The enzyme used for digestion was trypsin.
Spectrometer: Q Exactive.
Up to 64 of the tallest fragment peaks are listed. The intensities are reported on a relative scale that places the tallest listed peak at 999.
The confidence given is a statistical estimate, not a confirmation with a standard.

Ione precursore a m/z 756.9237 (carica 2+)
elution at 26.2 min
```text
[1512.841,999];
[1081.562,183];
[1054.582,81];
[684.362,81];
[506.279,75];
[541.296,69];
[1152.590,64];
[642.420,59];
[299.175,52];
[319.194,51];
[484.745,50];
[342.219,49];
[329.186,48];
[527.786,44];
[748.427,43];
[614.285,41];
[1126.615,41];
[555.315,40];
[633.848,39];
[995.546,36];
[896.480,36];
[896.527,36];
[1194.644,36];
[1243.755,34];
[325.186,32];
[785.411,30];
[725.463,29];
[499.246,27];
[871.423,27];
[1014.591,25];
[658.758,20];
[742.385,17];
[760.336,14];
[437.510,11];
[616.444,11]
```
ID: AGAAVEDRTPLLATK
Match confidence: 80%
Could also be: anything else (confidence 20%)
Neutral mass: 1511.833 Da
Marked peaks:
```text
[1512.841,999] (prec);
[1081.562,183] (b11);
[1054.582,81] (?);
[684.362,81] (?);
[506.279,75] (?);
[541.296,69] (b11++);
[1152.590,64] (?);
[642.420,59] (y6);
[299.175,52] (?);
[319.194,51] (y3);
[484.745,50] (b10++);
[342.219,49] (?);
[329.186,48] (?);
[527.786,44] (?);
[748.427,43] (?);
[614.285,41] (b7);
[1126.615,41] (y10-NH3);
[555.315,40] (?);
[633.848,39] (?);
[995.546,36] (?);
[896.480,36] (?);
[896.527,36] (?);
[1194.644,36] (b12);
[1243.755,34] (?);
[325.186,32] (?);
[785.411,30] (?);
[725.463,29] (y7-H2O);
[499.246,27] (b6);
[871.423,27] (b9);
[1014.591,25] (y9);
[658.758,20] (?);
[742.385,17] (?);
[760.336,14] (?);
[437.510,11] (?);
[616.444,11] (?)
```